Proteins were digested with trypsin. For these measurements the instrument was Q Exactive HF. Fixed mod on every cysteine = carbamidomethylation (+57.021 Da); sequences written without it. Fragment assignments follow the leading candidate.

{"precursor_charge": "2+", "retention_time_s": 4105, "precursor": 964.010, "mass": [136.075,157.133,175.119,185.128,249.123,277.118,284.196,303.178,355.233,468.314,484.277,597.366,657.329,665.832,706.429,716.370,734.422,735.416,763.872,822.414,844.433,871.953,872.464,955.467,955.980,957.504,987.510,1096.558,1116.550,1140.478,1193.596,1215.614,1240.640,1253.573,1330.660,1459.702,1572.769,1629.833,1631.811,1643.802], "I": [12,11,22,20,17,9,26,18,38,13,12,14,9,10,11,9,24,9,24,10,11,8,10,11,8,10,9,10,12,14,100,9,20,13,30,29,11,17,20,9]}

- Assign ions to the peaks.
  175.119 -> y1 +R, 1096.558 -> y9, 1193.596 -> y10 +P, 1330.660 -> y11 +H, 665.832 -> y11++, 1459.702 -> y12 +E, 1572.769 -> y13 +I, 1643.802 -> y14 +A, 822.414 -> y14++, 871.953 -> y15++ +V, 185.128 -> b2 +AI, 284.196 -> b3 +V, 355.233 -> b4 +A, 468.314 -> b5 +I, 597.366 -> b6 +E, 734.422 -> b7 +H, 657.329 -> y11-NH3++, 157.133 -> a2

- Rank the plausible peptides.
  AIVAIEHPSEVFVISCR [0.99]